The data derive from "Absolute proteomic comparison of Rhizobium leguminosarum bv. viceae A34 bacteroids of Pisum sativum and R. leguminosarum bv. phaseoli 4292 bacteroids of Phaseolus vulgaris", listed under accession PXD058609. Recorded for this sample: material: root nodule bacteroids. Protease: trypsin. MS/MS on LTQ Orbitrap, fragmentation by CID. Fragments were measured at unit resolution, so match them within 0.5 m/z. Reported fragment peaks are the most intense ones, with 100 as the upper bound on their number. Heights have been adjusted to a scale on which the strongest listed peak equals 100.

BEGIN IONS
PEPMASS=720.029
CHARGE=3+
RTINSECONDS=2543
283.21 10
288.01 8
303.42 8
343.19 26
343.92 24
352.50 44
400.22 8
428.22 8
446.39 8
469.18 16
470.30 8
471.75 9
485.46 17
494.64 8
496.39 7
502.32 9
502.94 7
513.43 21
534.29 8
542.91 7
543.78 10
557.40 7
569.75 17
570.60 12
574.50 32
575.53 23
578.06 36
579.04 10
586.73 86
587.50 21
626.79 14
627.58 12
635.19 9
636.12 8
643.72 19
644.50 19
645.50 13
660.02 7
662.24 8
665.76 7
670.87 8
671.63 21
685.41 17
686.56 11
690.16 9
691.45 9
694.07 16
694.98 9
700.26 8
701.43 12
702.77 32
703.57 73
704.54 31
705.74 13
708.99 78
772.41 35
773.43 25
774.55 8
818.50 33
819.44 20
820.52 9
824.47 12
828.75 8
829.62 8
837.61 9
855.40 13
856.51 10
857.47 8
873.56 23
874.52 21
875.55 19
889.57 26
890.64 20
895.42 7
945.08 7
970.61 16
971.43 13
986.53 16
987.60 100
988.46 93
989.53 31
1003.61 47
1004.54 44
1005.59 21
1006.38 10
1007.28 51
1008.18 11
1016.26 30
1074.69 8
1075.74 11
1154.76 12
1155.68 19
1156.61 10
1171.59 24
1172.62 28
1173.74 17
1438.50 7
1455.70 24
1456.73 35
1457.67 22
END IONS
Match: NREIMGATNPANADEGTIRK
Estimated confidence: very strong, 99%
Modified residues: none; Chemical formula: C87H148N30O32S; Calculated monoisotopic mass: 2157.0597 Da; Intensity explained: 39%; Cleavages seen: 14 of 19; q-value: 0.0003; Protein: Nucleoside diphosphate kinase (ndk, B5ZWZ6); Position in protein: 86-105; Order not shown by the fragments: N1-E3, G16-I18, R19-K20
Fragment assignments: 288.01: y5++ | 303.42: y2+ | 352.50: y6++ | 400.22: b3+ | 496.39: b4-NH3+ | 502.32: y9++ | 513.43: b4+ | 542.91: b10++ | 557.40: y5-NH3+ | 574.50: y5+ | 586.73: y11++ | 643.72: y12++ | 644.50: b5+ | 670.87: b13++ | 694.07: y13++ | 701.43: b6+ | 703.57: y6+ | 704.54: y6+ M+1 | 772.41: b7+ | 818.50: y7+ | 819.44: y7+ M+1 | 873.56: b8+ | 889.57: y8+ | 986.53: y9-NH3+ | 987.60: b9+ | 1003.61: y9+ | 1074.69: y10+ | 1155.68: b11+ | 1156.61: b11+ M+1 | 1455.70: b14+